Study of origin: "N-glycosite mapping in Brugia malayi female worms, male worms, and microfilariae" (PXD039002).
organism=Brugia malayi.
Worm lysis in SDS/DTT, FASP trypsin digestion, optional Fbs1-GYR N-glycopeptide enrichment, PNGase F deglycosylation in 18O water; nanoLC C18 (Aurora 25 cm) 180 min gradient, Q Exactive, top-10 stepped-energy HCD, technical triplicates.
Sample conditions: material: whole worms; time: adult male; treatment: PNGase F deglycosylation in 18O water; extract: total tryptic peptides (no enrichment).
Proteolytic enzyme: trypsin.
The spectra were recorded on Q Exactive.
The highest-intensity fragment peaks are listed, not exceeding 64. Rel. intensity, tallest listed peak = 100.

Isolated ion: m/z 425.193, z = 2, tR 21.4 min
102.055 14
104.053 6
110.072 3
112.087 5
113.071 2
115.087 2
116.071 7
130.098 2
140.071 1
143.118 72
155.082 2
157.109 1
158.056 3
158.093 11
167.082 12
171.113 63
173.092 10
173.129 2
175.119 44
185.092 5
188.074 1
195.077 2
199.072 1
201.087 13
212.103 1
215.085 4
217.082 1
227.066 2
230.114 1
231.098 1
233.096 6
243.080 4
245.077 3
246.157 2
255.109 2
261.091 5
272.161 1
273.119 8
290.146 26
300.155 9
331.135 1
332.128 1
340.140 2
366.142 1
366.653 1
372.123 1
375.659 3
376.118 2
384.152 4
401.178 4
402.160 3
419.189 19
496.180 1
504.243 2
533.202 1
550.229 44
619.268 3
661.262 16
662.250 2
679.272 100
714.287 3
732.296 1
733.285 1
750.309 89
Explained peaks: 175.119 y1 +R; 290.146 y2 +D; 419.189 y3 +E; 550.229 y4 +M; 679.272 y5 +E; 340.140 y5++; 750.309 y6 +A; 375.659 y6++; 171.113 b2 +VA; 300.155 b3 +E; 157.109 y1-H2O; 158.093 y1-NH3; 273.119 y2-NH3; 401.178 y3-H2O; 402.160 y3-NH3; 533.202 y4-NH3; 661.262 y5-H2O; 662.250 y5-NH3; 331.135 y5-H2O++; 732.296 y6-H2O; 733.285 y6-NH3; 366.653 y6-H2O++; 143.118 a2; 272.161 a3; 173.092 internal-AE-CO; 201.087 internal-AE; 217.082 internal-ED-CO; 227.066 internal-ED-H2O; 233.096 internal-EM-CO; 243.080 internal-EM-H2O; 245.077 internal-ED; 261.091 internal-EM; 332.128 internal-AEM; 376.118 internal-MED; 102.055 Imm-E; 104.053 Imm-M; 112.087 Imm-R-NH3
Ranked matches:
1) VAEMEDR (99%)
Calculated monoisotopic mass: 848.3698 Da; Share of listed intensity explained: 89%; Bonds covered: 6 of 6; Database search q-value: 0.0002; Observed mass: 848.371 Da; Residues whose order the peaks leave open: none